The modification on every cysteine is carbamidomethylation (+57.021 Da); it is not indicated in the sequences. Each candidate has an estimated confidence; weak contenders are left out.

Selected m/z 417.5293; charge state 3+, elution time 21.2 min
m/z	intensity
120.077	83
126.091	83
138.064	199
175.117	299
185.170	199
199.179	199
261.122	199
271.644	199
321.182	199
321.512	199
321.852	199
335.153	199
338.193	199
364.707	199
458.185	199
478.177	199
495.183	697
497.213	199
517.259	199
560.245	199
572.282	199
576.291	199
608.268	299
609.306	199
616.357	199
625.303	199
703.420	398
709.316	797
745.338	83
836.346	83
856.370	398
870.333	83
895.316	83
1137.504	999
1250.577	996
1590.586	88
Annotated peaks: 175.12 -> y1 +R, 335.15 -> y2 +C, 495.18 -> y3 +C, 608.27 -> y4 +I, 709.32 -> y5 +T, 856.37 -> y6 +F, 1137.50 -> y9 +GSH, 271.64 -> b5²⁺, 560.25 -> y9-H2O²⁺, 625.30 -> b6-H2O, 1250.58 -> precursor
Putative peptide: IGSHFTICCR
Probability correct: 0.99
Chemical formula: C52H83N17O15S2 | Calculated mass: 1249.5696 Da | Explained intensity: 55% | Bonds covered: 7 of 9 | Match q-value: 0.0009 | Taxon: Cicer arietinum | Precursor neutral mass: 1249.566 Da

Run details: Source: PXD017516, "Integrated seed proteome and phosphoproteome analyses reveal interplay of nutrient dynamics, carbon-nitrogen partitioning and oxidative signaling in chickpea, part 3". Species: Cicer arietinum. Experimental condition: material: seed; extract: TiO2 phosphopeptide enrichment. Digestion enzyme: trypsin. These spectra were measured on TripleTOF 6600.